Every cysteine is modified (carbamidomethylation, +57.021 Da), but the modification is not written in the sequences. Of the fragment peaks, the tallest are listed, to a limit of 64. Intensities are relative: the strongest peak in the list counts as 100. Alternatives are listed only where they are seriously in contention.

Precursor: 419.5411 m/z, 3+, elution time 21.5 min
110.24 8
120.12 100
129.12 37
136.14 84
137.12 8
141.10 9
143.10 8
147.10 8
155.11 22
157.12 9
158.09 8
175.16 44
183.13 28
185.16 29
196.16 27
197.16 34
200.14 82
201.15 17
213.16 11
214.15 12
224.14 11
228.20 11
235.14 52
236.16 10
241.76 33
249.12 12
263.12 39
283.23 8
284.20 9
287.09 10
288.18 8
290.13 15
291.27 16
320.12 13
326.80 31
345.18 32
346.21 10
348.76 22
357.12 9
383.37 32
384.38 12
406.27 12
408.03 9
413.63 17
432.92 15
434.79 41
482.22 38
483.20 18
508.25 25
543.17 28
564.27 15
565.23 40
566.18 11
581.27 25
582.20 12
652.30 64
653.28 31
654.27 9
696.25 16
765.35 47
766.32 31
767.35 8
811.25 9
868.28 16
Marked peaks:
- y1, 175.16
- y2, 290.13
- y4, 565.23
- y4^2, 283.23
- y5, 696.25
- y5^2, 348.76
- y6, 811.25
- y6^2, 406.27
- y7, 868.28
- y7^2, 434.79
- y8^2, 508.25
- y1-18, 157.12
- a2, 214.15
- precursor-18^3, 413.63
- imm F, 120.12
- y4 isotope, 566.18
Match: QIFGDMFKDR, very high
Mods: none
Error: -0.4 ppm
Explained intensity: 26%
Bond coverage: 7 of 9
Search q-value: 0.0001
Protein match: Replication factor C subunit 2 (Rfc37, Q9VX15)
Protein's organism: Drosophila melanogaster
Neutral mass: 1255.601 Da

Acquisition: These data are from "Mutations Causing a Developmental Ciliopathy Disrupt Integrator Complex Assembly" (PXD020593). Species listed for the study: Drosophila melanogaster and Homo sapiens. The sample: strain: S2. Cleaved with trypsin. Run on Orbitrap Fusion. Fragment m/z values are accurate only to about 0.5.